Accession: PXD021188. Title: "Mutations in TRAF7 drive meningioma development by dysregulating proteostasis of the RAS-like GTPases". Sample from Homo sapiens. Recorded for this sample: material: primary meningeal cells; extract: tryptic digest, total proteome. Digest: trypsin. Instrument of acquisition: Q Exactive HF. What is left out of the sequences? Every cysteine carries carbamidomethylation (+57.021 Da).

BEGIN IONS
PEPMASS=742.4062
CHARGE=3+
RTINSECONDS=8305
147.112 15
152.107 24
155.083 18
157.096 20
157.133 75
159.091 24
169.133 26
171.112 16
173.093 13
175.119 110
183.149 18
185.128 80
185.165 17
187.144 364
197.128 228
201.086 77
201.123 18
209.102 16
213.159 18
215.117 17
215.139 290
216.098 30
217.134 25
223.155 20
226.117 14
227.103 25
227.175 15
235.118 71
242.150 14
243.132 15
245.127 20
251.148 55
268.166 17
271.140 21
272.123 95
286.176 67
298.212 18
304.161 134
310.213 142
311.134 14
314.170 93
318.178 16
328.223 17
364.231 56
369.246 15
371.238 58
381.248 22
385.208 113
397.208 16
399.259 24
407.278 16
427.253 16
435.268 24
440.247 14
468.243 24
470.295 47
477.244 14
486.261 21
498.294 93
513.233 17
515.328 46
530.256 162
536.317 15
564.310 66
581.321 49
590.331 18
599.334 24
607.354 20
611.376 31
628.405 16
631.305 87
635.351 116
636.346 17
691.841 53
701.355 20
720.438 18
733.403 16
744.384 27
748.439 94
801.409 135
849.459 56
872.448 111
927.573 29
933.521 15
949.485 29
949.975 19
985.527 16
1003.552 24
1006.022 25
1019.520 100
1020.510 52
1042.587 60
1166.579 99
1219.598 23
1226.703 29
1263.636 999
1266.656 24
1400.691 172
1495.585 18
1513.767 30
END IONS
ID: ITLAEALLHPFFAGLTPEER [99%]
PTMs: none | Calculated mass: 2224.1892 Da | Error: +3.4 ppm | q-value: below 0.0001 | Species: Homo sapiens | Stretches of unproven order: I1-T2, P17-E18
Ions assigned: internal LA-CO (157.133), internal GL (171.112), internal AE-CO (173.093), y1 (175.119), internal LA (185.128), a2 (187.144), b2-H2O (197.128), internal AE (201.086), b2 (215.139), internal PF-CO (217.134), internal LH-CO (223.155), internal PE (227.103), internal LL (227.175), internal HP (235.118), internal AGL (242.150), internal PF (245.127), internal LH (251.148), internal TLA-H2O (268.166), internal AEA (272.123), internal TLA (286.176), internal ALL (298.212), y2 (304.161), b3-H2O (310.213), internal LAE (314.170), b3 (328.223), internal LLH (364.231), b4-H2O (381.248), internal LAEA (385.208), b4 (399.259), internal EALL (427.253), internal ALLH (435.268), y4-NH3 (513.233), y4 (530.256), b6-H2O (581.321), b6 (599.334), y5 (631.305), y12-H2O++ (691.841), y6 (744.384), y7 (801.409), y15++ (849.459), y8 (872.448), y17++ (949.485), y18++ (1006.022), y9 (1019.520), y10 (1166.579), y11 (1263.636), y12 (1400.691), y13 (1513.767)